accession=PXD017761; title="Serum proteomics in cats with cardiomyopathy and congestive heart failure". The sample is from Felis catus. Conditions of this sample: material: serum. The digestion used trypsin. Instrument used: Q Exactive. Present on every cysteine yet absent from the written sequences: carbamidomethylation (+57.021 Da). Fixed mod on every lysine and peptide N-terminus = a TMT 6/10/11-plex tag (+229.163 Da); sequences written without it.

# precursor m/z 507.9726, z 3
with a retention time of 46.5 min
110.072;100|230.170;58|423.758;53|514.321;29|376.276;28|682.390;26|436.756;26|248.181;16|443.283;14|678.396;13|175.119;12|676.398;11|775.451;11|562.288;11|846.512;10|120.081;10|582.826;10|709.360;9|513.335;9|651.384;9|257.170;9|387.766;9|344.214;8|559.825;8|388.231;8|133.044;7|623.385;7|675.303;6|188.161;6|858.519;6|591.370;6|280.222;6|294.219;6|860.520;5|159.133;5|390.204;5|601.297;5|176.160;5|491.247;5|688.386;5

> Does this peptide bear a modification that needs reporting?
Modifications to report: none.

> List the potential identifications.
KGSDYHK
ID confidence: 90%

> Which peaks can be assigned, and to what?
110.072 is H immonium; 230.170 is tag ion; 423.758 is b4(2+); 376.276 is y1; 676.398 is y3; 846.512 is b4; 513.335 is y2; 257.170 is y2(2+); 294.219 is b1(2+)

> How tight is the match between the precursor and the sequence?
The error is +2.6 ppm, given a calculated m/z of 507.9713.

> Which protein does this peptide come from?
Complement factor B (CFB, A0ABI7YSR0), residues 486 to 492.

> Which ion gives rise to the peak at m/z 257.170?
What appears at m/z 257.170 is y2(2+), namely the last 2 residues (HK), charge 2+.

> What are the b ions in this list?
b1 and b4.